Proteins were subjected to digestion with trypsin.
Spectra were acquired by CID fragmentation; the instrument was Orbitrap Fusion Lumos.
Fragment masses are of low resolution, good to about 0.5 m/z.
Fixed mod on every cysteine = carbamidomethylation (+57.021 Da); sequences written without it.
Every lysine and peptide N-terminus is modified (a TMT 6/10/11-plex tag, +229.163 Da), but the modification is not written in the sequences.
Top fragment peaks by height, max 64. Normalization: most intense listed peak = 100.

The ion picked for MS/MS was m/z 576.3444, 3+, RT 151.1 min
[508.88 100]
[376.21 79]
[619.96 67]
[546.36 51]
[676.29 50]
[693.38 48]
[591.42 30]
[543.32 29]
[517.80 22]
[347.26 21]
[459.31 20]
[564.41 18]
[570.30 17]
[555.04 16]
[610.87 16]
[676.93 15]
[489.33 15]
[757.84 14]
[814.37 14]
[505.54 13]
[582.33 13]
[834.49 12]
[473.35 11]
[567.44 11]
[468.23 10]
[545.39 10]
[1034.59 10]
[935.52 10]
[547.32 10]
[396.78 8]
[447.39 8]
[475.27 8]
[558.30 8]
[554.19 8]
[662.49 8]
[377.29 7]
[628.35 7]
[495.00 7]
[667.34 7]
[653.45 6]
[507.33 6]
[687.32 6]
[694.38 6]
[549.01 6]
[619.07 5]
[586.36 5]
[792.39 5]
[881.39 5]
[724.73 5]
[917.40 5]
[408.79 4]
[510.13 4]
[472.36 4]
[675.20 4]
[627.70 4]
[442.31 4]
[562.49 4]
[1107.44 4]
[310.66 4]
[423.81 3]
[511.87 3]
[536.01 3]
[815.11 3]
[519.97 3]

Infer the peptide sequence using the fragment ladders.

Precursor m/z 576.3444 at 3+ works out to 1726.011 Da neutral mass.

y series, C-terminal residue first, counted from water plus a proton (19.018):
y1 376.21: +357.19 = K(+229.16)
y2 489.33: +113.12 = L/I
y3 546.36: +57.03 = G
y4 693.38: +147.02 = perhaps F, or M(+15.99)
y5 792.39: +99.01 = V
From the last y ion to the whole peptide (MH+): 934.63 = an unresolved gap

The b series goes from the N-terminus, and its starting value is a proton (1.007):
b(n) 586.36: +585.35 = an unresolved gap
b(n) 687.32: +100.96 = T
b(n) 834.49: +147.17 = F
b(n) 935.52: +101.03 = T
b(n) 1034.59: +99.07 = V

Reading, N- to C-terminus: [585.35]TFTV[147.02]GLK (unresolved stretches are given as masses). L stands for leucine or isoleucine, which have the same mass.

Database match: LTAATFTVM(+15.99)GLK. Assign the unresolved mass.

(+229.16)-LTAA weighs 585.369, for the gap of 585.35.
M(+15.99) weighs 147.035, for the gap of 147.02.
Its calculated mass is 1726.010 Da, and the precursor gives 1726.011.

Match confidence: very strong
Matched peaks: 376.21 [y1], 489.33 [y2], 546.36 [y3], 693.38 [y4], 347.26 [y4(2+)], 792.39 [y5], 396.78 [y5(2+)], 447.39 [y6(2+)], 586.36 [b4], 687.32 [b5], 834.49 [b6], 935.52 [b7], 468.23 [b7(2+)], 1034.59 [b8], 517.80 [b8(2+)], 591.42 [b9(2+)], 619.96 [b10(2+)], 676.29 [b11(2+)], 472.36 [y2-17], 408.79 [b6-18(2+)], 459.31 [b7-18(2+)], 508.88 [b8-18(2+)], 582.33 [b9-18(2+)], 610.87 [b10-18(2+)], 667.34 [b11-18(2+)], 570.30 [precursor-18(3+)], 377.29 [y1 isotope], 547.32 [y3 isotope], 694.38 [y4 isotope]